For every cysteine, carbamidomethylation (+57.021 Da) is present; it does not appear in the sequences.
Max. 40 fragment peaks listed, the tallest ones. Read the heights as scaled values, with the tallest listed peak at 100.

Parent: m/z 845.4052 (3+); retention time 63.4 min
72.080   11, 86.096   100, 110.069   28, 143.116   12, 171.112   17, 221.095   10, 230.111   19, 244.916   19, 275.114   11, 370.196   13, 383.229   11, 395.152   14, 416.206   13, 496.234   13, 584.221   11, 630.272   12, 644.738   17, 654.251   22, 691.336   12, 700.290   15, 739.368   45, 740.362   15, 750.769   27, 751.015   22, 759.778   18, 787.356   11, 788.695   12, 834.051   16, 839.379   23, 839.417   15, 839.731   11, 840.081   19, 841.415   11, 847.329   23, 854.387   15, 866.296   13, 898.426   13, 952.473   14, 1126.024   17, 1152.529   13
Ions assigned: 739.37 = y6+; 854.39 = y7+; 496.23 = y8++; 1126.02 = y20++; 751.02 = y20+++; 171.11 = b2+; 898.43 = b17++; 143.12 = a2+; 839.42 = p-H2O+++; 839.73 = p-NH3+++; 395.15 = internal-PCH; 72.08 = immonium V; 86.10 = immonium L/I; 110.07 = immonium H
Peptide: LGLSGTELSAQTVTYHDPCHLGR with a sodium ion in place of a proton (+21.982 Da); the site is not settled (40%)
Neutral mass: 2533.194 Da

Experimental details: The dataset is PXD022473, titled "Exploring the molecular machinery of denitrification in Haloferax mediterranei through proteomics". Sample species: Haloferax mediterranei ATCC 33500. Proteolysis: trypsin. Peptides were fragmented with CID.